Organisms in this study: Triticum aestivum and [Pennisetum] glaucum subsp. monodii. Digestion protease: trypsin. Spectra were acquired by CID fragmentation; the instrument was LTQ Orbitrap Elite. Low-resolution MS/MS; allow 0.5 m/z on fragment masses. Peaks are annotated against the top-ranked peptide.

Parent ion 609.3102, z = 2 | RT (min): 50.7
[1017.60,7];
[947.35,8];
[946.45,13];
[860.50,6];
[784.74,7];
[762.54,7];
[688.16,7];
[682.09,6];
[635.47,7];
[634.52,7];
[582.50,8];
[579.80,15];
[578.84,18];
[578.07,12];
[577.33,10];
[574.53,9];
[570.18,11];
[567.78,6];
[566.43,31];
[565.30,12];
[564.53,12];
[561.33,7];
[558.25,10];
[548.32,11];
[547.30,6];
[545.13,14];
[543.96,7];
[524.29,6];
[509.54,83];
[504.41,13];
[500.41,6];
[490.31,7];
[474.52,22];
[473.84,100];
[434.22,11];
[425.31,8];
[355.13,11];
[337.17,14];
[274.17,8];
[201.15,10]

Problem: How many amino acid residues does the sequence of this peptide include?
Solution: Length: 12 residues.

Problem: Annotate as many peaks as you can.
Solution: 434.22 is y4; 547.30 is y5; 634.52 is y6; 762.54 is y7; 425.31 is y8^2; 946.45 is y9; 473.84 is y9^2; 1017.60 is y10; 509.54 is y10^2; 201.15 is b2; 500.41 is y10-H2O^2; 566.43 is b6-H2O; 947.35 is y9 iso1

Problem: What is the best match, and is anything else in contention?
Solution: AEAPSQSLSATR
Estimated confidence: very strong, 99%

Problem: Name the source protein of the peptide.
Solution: Nuclear pore protein (CFC21_058585, A0A9R1GNC7, Triticum aestivum), residues 61 to 72; the same sequence is also encoded elsewhere (other genes: 3).

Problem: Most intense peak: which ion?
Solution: For m/z 473.84, the assignment is y9^2: the last 9 residues (PSQSLSATR), charge 2+.